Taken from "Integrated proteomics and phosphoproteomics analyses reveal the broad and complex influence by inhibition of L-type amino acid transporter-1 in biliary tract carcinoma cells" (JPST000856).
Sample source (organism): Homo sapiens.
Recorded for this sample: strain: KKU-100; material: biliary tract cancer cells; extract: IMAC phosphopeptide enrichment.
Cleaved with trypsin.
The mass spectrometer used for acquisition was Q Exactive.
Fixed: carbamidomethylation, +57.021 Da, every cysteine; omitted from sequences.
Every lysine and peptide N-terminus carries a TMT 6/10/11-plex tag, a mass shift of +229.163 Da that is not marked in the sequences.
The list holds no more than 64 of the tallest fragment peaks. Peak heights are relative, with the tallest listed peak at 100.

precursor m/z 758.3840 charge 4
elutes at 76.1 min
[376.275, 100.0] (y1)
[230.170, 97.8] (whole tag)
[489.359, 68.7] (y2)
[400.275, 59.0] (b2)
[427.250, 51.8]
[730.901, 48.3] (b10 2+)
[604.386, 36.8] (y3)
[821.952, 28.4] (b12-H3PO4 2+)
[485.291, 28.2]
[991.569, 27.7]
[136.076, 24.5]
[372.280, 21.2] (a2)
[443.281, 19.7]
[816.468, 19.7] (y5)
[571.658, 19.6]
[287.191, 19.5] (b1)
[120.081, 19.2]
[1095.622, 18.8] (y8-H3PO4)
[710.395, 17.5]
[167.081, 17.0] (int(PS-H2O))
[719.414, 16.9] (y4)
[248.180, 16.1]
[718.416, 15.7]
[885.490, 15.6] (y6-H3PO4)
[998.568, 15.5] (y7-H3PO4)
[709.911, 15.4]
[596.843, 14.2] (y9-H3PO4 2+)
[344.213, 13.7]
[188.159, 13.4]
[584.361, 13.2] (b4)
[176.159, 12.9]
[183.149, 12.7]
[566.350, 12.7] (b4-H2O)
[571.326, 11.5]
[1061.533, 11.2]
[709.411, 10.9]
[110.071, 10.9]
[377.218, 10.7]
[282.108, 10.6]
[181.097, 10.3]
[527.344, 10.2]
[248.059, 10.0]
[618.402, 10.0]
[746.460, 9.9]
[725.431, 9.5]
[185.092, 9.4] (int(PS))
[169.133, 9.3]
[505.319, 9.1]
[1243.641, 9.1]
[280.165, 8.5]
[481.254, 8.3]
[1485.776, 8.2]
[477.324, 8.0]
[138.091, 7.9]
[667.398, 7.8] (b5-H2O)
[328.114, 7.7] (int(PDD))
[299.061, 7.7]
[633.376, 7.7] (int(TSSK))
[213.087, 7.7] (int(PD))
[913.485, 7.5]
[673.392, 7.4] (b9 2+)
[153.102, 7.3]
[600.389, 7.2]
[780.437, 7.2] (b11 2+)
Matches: {"GLPSTSSKEDVT[+79.9663]PPLS[+79.9663]PDDLK": "strong, 90%"}
Monoisotopic mass: 3029.5220 Da | Cleavages seen: 11 of 20 | Source protein: Microtubule cross-linking factor 1 (MTCL1, Q9Y4B5) | Residues: 1406-1426 | Measured neutral mass: 3029.507 Da | Order not fixed by the main ion series: P3-S4, T5-E9, T12-S16